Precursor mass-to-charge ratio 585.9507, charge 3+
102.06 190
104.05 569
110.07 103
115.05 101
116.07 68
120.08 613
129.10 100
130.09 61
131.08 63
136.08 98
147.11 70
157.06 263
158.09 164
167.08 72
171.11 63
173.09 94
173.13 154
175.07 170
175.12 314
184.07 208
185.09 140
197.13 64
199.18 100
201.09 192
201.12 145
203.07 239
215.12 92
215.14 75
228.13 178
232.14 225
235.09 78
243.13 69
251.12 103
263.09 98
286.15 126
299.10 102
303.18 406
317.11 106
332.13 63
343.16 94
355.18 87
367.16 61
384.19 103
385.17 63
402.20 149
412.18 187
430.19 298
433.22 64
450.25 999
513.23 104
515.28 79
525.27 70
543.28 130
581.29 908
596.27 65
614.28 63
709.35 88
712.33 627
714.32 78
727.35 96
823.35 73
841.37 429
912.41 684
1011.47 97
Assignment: SDGGLITTVAEMMFAGR - almost certain, 99%
PTMs: none
Monoisotopic mass: 1754.8331 Da
Bond coverage: 12 of 16
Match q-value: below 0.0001
Species: Neurospora crassa
Ion assignments:
102.06  imm E
104.05  imm M
115.05  int(GG)
120.08  imm F
158.09  y1-NH3
171.11  int(GL)
173.09  int(AE-CO)
173.13  int(TV-CO)
175.07  a2
175.12  y1
197.13  int(IT-H2O)
201.09  int(AE)
201.12  int(TV)
203.07  b2
215.12  y2-NH3
215.14  int(IT)
228.13  int(GGL)
232.14  y2
235.09  int(MM-CO)
263.09  int(MM)
286.15  y3-NH3
299.10  b4-H2O
303.18  y3
317.11  b4
332.13  int(AEM)
343.16  int(DGGL)
402.20  a5
412.18  b5-H2O
430.19  b5
433.22  y4-NH3
450.25  y4
515.28  a6
525.27  b6-H2O
543.28  b6
581.29  y5
712.33  y6
823.35  y7-H2O
841.37  y7
912.41  y8

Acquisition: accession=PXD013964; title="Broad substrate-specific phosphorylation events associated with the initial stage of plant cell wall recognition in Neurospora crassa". Species of origin: Neurospora crassa. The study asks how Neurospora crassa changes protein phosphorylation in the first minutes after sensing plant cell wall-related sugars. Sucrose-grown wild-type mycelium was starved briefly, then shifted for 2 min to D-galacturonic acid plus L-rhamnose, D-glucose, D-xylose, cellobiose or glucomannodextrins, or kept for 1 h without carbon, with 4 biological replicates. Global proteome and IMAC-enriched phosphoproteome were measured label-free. Sample conditions: strain: FGSC 2489; genotype: wild type; medium: Vogel's salts, pre-grown on 2% sucrose; treatment: D-galacturonic acid + L-rhamnose; dose: 1 mM each; time: 2 minute. Proteolysis was carried out with trypsin. The instrument used was Q Exactive.